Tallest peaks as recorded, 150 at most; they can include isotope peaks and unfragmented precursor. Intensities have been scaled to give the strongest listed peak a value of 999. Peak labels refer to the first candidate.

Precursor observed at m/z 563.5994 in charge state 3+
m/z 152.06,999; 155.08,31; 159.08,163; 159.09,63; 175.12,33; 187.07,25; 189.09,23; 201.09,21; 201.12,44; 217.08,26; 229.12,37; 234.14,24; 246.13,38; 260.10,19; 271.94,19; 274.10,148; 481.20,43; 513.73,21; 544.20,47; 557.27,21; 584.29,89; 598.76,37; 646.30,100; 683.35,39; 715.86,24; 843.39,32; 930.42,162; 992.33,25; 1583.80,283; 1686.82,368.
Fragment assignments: 159.08 is b2, 175.12 is y1, 274.10 is b3, 584.29 is y5, 646.30 is b6, 683.35 is y6, 843.39 is y7, 930.42 is y8
Plausible peptides:
  TGDIVC[Carbamidomethyl]LSC[Carbamidomethyl]VASHNR (confident)
Mods: carbamidomethylation on C6 and carbamidomethylation on C9
Elemental formula: C67H113N23O24S2
Error: -0.4 ppm
Intensity explained: 26%
Measured neutral mass: 1687.776 Da
Residues whose order the peaks leave open: T1-G2, I4-C6, A11-N14

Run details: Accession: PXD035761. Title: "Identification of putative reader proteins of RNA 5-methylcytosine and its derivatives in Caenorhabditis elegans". The sample was obtained from Caenorhabditis elegans. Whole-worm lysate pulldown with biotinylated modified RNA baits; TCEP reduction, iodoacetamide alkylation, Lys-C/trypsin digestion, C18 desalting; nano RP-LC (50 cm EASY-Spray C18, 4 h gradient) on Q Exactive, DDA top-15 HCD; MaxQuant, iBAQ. Sample conditions: material: whole worm lysate, RNA bait pulldown; time: gravid adult; medium: NGM plates with E. coli HB101. The protein sample was treated with trypsin for digestion. The instrument in this experiment was Q Exactive. Fragments with a clear isotope pattern were recalculated as singly charged ions.